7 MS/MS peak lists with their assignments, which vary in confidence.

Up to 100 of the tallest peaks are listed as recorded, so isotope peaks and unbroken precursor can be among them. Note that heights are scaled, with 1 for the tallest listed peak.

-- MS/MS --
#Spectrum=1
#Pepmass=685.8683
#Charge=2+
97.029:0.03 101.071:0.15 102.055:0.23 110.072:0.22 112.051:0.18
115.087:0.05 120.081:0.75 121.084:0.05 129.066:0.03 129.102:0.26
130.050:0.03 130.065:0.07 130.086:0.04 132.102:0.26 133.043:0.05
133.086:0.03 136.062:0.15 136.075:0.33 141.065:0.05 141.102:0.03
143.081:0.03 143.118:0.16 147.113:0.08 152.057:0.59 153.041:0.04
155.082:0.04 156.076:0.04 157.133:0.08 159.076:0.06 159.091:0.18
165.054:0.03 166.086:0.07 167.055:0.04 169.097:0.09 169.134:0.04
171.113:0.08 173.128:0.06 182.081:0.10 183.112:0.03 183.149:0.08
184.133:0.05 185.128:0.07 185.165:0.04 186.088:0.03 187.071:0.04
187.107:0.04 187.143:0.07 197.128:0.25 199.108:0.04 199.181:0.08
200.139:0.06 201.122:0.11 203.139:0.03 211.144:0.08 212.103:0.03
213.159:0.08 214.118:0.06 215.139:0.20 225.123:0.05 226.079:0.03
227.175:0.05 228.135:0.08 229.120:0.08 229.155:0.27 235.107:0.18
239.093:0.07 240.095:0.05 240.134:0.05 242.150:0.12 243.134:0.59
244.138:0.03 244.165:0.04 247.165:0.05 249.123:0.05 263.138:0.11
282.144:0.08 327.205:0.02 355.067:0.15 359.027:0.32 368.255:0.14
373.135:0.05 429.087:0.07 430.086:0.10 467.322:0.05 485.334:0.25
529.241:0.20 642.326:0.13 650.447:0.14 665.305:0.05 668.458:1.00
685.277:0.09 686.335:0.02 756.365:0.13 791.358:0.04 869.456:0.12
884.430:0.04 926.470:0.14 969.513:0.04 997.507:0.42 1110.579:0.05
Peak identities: 132.102 -> y(1) | 529.241 -> b(4) | 642.326 -> b(5) | 756.365 -> b(6) | 869.456 -> b(7) | 926.470 -> b(8) | 997.507 -> b(9) | 1110.579 -> b(10) | 243.134 -> y(2)-H2O | 969.513 -> a(9) | 242.150 -> int(IGA) | 102.055 -> E immonium | 110.072 -> H immonium | 136.075 -> Y immonium | 244.138 -> y(2)-H2O isotope
Peptide matches:
1. DYIHINIGALEL 0.99
Chemical formula: C63H99N15O19 | Theoretical neutral mass: 1369.7242 Da | Peptide ends: one end was not made by the enzyme

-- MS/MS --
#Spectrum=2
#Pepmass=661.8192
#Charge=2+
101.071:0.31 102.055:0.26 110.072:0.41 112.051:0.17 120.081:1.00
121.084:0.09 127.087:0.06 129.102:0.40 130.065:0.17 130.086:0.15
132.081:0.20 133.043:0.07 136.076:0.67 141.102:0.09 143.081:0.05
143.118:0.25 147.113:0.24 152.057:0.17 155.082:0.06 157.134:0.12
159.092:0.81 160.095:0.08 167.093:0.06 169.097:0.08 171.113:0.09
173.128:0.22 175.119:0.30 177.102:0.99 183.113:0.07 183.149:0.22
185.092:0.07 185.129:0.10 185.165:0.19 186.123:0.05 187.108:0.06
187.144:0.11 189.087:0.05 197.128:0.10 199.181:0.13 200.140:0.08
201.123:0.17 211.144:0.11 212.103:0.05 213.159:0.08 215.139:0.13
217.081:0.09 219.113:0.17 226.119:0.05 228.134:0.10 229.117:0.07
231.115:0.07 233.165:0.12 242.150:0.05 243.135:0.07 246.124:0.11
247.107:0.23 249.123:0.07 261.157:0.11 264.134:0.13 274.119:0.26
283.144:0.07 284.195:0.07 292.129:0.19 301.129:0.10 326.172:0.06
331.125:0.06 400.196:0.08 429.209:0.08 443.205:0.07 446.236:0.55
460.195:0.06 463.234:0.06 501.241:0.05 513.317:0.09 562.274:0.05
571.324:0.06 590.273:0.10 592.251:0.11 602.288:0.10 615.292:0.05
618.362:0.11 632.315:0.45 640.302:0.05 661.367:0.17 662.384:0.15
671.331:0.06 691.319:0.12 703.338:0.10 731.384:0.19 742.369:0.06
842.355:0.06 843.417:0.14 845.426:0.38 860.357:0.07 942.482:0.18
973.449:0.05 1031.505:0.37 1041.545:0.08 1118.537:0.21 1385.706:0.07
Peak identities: 175.119 -> y(1) | 446.236 -> y(4) | 632.315 -> y(5) | 731.384 -> y(6) | 845.426 -> y(7) | 1031.505 -> y(8) | 1118.537 -> y(9) | 292.129 -> b(2) | 592.251 -> b(4) | 691.319 -> b(5) | 429.209 -> y(4)-NH3 | 615.292 -> y(5)-NH3 | 274.119 -> b(2)-H2O | 460.195 -> b(3)-H2O | 177.102 -> a(1) | 264.134 -> a(2) | 400.196 -> int(WNV) | 120.081 -> F immonium | 159.092 -> W immonium | 121.084 -> F immonium isotope | 160.095 -> W immonium isotope
Peptide matches:
1. [Carbamidomethyl]-FSWNVWPSSR 0.85
2. something unlisted 0.15
Chemical formula: C62H83N17O16 | Theoretical neutral mass: 1321.6204 Da

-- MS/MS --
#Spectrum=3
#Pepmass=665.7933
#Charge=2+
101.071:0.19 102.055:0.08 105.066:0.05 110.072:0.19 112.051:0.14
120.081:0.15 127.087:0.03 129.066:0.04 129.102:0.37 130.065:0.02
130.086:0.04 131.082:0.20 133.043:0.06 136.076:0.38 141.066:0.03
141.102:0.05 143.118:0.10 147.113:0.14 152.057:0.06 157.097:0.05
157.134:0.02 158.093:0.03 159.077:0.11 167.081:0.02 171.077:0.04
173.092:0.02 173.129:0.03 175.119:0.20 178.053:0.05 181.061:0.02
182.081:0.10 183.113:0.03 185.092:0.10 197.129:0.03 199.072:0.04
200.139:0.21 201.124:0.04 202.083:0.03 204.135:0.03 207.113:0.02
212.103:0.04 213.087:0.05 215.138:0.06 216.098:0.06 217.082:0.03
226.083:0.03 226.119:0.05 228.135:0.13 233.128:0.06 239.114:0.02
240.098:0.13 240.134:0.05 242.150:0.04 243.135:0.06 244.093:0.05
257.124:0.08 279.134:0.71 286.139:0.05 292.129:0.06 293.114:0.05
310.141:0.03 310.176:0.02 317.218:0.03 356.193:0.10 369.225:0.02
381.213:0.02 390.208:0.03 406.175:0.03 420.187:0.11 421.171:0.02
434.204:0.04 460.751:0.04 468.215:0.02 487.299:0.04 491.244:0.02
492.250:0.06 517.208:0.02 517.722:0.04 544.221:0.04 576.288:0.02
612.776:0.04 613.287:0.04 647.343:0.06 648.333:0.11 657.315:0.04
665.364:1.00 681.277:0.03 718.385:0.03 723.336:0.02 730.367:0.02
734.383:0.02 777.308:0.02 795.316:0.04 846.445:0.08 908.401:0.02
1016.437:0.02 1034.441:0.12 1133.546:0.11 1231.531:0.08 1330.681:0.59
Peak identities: 182.081 -> y(1) | 279.134 -> y(2) | 244.093 -> b(2) | 544.221 -> b(4) | 681.277 -> b(5) | 795.316 -> b(6) | 908.401 -> b(7) | 226.083 -> b(2)-H2O | 777.308 -> b(6)-H2O | 1034.441 -> b(9)-H2O | 517.722 -> b(9)-H2O++ | 102.055 -> a(1) | 216.098 -> a(2) | 110.072 -> H immonium | 136.076 -> Y immonium
Peptide matches:
1. ENYHHNIGSPY 0.99
Chemical formula: C59H79N17O19 | Theoretical neutral mass: 1329.5738 Da | Peptide ends: one end was not made by the enzyme

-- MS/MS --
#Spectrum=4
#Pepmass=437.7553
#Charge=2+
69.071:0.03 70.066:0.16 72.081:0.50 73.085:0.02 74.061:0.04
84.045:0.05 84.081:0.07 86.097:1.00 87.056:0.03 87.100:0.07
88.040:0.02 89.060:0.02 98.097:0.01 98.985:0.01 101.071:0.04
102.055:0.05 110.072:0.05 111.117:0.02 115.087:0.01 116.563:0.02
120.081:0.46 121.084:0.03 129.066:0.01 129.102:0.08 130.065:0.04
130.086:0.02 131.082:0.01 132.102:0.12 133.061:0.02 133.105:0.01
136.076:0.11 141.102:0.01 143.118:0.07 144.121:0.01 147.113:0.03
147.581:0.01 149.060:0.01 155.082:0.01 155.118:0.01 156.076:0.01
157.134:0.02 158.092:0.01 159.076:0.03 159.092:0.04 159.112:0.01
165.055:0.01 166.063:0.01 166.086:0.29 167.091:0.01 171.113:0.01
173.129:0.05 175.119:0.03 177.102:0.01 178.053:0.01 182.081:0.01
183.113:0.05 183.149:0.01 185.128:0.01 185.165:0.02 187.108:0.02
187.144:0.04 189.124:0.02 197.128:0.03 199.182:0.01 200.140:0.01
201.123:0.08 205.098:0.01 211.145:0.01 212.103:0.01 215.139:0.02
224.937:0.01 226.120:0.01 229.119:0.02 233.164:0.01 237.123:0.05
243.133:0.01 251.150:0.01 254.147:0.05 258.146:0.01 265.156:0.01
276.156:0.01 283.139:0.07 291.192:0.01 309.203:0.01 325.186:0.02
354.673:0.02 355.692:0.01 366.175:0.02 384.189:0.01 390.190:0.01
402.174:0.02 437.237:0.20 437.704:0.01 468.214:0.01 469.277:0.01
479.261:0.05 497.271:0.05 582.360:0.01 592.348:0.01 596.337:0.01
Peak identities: 166.086 -> y(1) | 265.156 -> y(2) | 211.145 -> b(2) | 325.186 -> b(4) | 497.271 -> b(6) | 479.261 -> b(6)-H2O | 592.348 -> b(7)-H2O | 183.149 -> a(2) | 469.277 -> a(6) | 101.071 -> int(GA-CO) | 129.066 -> int(GA) | 155.082 -> int(PG) | 187.144 -> int(TL-CO) | 197.128 -> int(TL-H2O) | 212.103 -> int(PGG) | 215.139 -> int(TL) | 283.139 -> int(PGGA) | 384.189 -> int(PGGAT) | 70.066 -> P immonium | 72.081 -> V immonium | 74.061 -> T immonium | 86.097 -> L/I immonium | 120.081 -> F immonium | 73.085 -> V immonium isotope | 87.100 -> L/I immonium isotope | 121.084 -> F immonium isotope | 167.091 -> y(1) isotope
Peptide matches:
1. IPGGATLVF 0.45
2. something unlisted 0.55

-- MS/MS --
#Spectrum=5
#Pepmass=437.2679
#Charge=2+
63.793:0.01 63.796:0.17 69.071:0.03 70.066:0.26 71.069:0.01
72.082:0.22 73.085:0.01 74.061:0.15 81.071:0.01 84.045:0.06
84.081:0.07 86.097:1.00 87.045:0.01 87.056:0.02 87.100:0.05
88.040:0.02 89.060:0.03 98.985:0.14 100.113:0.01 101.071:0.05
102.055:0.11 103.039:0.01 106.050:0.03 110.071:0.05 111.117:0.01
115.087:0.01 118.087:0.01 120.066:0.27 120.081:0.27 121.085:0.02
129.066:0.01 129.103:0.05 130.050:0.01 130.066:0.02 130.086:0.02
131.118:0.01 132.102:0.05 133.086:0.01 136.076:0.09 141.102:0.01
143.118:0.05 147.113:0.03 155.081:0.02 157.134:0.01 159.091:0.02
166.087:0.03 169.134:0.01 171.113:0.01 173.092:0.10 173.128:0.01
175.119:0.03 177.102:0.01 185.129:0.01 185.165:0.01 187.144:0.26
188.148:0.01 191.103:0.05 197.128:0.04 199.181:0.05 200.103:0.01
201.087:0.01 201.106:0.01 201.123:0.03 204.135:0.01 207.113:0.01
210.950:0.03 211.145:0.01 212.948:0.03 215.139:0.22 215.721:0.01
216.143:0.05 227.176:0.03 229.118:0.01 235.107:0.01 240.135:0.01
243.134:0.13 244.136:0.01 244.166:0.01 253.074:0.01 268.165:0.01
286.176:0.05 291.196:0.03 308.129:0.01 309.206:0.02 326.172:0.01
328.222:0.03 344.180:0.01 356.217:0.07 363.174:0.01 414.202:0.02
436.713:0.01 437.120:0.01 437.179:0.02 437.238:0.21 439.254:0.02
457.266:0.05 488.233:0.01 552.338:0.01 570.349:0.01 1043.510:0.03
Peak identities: 120.066 -> y(1) | 191.103 -> y(2) | 215.139 -> b(2) | 328.222 -> b(3) | 457.266 -> b(4) | 570.349 -> b(5) | 102.055 -> y(1)-H2O | 173.092 -> y(2)-H2O | 286.176 -> y(3)-H2O | 197.128 -> b(2)-H2O | 439.254 -> b(4)-H2O | 552.338 -> b(5)-H2O | 74.061 -> a(1) | 187.144 -> a(2) | 157.134 -> int(LA-CO) | 185.129 -> int(LA) | 199.181 -> int(LI-CO) | 227.176 -> int(LI) | 243.134 -> int(IE) | 356.217 -> int(LIE) | 84.045 -> E-H2O immonium | 86.097 -> L/I immonium | 87.100 -> L/I immonium isotope | 188.148 -> a(2) isotope | 216.143 -> b(2) isotope | 244.136 -> int(IE) isotope
Peptide matches:
1. TLIEILAT 0.99
Chemical formula: C40H72N8O13 | Theoretical neutral mass: 872.5219 Da | Peptide ends: one end was not made by the enzyme

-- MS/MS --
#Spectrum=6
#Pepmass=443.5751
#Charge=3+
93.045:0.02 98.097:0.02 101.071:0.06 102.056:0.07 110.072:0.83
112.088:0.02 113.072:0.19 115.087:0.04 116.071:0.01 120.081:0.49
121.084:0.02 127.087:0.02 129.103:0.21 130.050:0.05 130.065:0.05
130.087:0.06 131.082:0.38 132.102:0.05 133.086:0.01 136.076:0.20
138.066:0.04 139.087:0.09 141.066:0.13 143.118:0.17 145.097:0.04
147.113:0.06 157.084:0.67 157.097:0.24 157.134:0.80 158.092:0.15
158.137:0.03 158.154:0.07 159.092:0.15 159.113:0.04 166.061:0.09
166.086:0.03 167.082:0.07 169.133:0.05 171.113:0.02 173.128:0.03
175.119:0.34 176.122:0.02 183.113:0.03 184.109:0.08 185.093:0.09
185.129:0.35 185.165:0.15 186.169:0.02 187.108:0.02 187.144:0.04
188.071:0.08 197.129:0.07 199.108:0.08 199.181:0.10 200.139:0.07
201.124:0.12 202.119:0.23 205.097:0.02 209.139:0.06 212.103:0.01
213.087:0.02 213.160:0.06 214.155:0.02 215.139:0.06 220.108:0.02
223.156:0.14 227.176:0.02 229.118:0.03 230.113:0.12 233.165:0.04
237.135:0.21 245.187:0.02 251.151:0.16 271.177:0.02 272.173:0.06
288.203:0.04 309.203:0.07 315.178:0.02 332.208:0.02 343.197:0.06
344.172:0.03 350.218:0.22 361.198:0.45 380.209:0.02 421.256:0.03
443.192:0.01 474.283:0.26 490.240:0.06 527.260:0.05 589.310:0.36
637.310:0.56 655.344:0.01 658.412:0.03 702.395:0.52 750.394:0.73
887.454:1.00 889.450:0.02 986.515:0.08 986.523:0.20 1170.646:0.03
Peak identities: 175.119 -> y(1) | 361.198 -> y(2) | 490.240 -> y(3) | 637.310 -> y(4) | 750.394 -> y(5) | 887.454 -> y(6) | 986.523 -> y(7) | 1170.646 -> y(9) | 230.113 -> b(2) | 343.197 -> b(3) | 158.092 -> y(1)-NH3 | 344.172 -> y(2)-NH3 | 212.103 -> b(2)-H2O | 131.082 -> a(1) | 202.119 -> a(2) | 157.134 -> int(AI-CO) | 185.129 -> int(AI) | 185.165 -> int(IV-CO) | 209.139 -> int(VH-CO) | 213.160 -> int(IV) | 223.156 -> int(HL-CO) | 237.135 -> int(VH) | 251.151 -> int(HL) | 350.218 -> int(IVH) | 421.256 -> int(AIVH) | 527.260 -> int(HLFE) | 102.056 -> E immonium | 110.072 -> H immonium | 112.088 -> R-NH3 immonium | 120.081 -> F immonium | 159.092 -> W immonium | 121.084 -> F immonium isotope | 158.137 -> int(AI-CO) isotope | 176.122 -> y(1) isotope | 186.169 -> int(IV-CO) isotope
Peptide matches:
1. [Carbamidomethyl]-TAIVHLFEWR 0.85
2. something unlisted 0.15
Chemical formula: C63H93N17O15 | Theoretical neutral mass: 1327.7037 Da

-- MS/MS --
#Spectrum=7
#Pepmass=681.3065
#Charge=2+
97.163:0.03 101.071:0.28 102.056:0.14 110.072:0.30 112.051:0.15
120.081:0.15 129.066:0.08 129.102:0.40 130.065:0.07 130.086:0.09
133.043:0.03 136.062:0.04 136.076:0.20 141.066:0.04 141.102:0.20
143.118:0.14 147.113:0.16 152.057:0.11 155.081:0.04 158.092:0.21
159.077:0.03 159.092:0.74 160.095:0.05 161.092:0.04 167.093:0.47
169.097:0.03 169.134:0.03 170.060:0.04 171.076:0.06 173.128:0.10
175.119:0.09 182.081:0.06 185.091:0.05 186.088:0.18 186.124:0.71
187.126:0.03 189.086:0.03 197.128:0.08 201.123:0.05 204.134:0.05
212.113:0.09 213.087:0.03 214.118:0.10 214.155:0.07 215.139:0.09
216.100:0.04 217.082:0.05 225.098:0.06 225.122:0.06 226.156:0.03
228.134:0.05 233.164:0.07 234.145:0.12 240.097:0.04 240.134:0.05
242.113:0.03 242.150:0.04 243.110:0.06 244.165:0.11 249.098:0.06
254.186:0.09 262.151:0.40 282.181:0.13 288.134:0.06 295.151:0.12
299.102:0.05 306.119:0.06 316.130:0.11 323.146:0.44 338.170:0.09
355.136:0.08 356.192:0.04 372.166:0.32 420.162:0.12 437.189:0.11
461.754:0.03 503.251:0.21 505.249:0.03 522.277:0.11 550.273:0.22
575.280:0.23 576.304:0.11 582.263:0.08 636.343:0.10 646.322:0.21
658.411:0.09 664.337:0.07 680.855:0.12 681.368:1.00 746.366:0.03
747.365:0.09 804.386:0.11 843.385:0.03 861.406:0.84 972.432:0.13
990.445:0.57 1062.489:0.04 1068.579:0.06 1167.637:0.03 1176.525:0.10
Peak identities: 175.119 -> y(1) | 262.151 -> y(2) | 575.280 -> y(5) | 646.322 -> y(6) | 747.365 -> y(7) | 804.386 -> y(8) | 861.406 -> y(9) | 990.445 -> y(10) | 1176.525 -> y(11) | 186.088 -> b(2) | 372.166 -> b(3) | 843.385 -> y(9)-H2O | 972.432 -> y(10)-H2O | 355.136 -> b(3)-NH3 | 158.092 -> a(2) | 216.100 -> int(GGT) | 102.056 -> E immonium | 159.092 -> W immonium | 160.095 -> W immonium isotope
Peptide matches:
1. NAWEGGTAPTDSR 0.99
Chemical formula: C56H84N18O22 | Theoretical neutral mass: 1360.6008 Da | Peptide ends: one end was not made by the enzyme

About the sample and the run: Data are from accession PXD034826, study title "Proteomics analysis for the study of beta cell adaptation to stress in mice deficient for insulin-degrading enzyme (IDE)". Sampled organism(s): Mus musculus. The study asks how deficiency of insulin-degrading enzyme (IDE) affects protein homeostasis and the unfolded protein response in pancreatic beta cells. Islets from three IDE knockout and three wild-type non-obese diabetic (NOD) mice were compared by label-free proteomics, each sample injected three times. Proteins were proteolysed with trypsin. Recorded on timsTOF. The software merged each recognised isotope cluster into one peak at charge 1.